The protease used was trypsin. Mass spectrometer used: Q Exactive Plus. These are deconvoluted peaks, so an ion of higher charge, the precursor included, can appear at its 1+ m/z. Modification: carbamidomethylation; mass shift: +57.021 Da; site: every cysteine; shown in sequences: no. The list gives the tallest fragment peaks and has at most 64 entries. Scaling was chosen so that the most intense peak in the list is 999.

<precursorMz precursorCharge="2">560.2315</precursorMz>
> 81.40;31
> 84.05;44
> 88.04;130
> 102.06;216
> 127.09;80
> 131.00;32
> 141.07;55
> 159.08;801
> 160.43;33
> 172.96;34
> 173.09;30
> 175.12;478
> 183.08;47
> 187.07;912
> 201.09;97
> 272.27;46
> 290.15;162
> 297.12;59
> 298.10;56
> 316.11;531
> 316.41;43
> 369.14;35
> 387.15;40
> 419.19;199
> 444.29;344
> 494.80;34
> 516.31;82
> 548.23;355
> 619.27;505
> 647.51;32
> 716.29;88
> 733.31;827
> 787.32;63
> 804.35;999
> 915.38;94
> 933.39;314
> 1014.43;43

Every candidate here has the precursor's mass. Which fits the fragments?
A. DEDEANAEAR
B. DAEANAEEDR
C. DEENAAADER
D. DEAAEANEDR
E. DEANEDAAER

(B)

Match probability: 99%
Assigned peaks: 84.05 = Imm-E-H2O; 88.04 = a(1); 102.06 = Imm-E; 159.08 = a(2); 173.09 = int AE-CO; 175.12 = y(1); 183.08 = int AE-H2O; 187.07 = b(2); 201.09 = int AE; 290.15 = y(2); 298.10 = b(3)-H2O; 316.11 = b(3); 369.14 = b(4)-H2O; 387.15 = b(4); 419.19 = y(3); 548.23 = y(4); 619.27 = y(5); 716.29 = y(6)-NH3; 733.31 = y(6); 787.32 = y(7)-NH3; 804.35 = y(7); 915.38 = y(8)-H2O; 933.39 = y(8)